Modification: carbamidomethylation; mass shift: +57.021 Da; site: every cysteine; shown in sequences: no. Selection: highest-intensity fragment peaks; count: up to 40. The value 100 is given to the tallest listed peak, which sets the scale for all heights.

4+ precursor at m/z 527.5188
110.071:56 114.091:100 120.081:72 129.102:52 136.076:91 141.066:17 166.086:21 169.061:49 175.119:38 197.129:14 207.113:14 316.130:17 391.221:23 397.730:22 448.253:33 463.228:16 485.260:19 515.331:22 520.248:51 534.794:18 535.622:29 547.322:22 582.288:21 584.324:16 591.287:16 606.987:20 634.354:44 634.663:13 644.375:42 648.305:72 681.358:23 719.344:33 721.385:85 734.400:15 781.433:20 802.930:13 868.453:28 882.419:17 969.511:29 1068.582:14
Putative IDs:
  (ac)-VM(ox)DVHDGKVVSTHEQVLR (prob. 0.80)
Identified fragments:
110.071 immonium H
114.091 a1
175.119 y1
391.221 y6++
485.260 y8++
515.331 y4
520.248 b9++
534.794 y9++
535.622 y14+++
584.324 y10++
606.987 y16+++
644.375 y5
734.400 y13++
781.433 y6
802.930 y14++
969.511 y8
1068.582 y9

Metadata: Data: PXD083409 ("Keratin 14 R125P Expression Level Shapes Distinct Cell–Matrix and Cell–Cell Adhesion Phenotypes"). Sample organism: Homo sapiens. Sample conditions: material: integrin adhesion complexes from keratinocytes; time: 72 h culture; extract: DTBP-crosslinked integrin adhesion complex isolation, in-gel trypsin digestion. Digestion of the proteins employed trypsin. For these measurements the instrument was Q Exactive HF.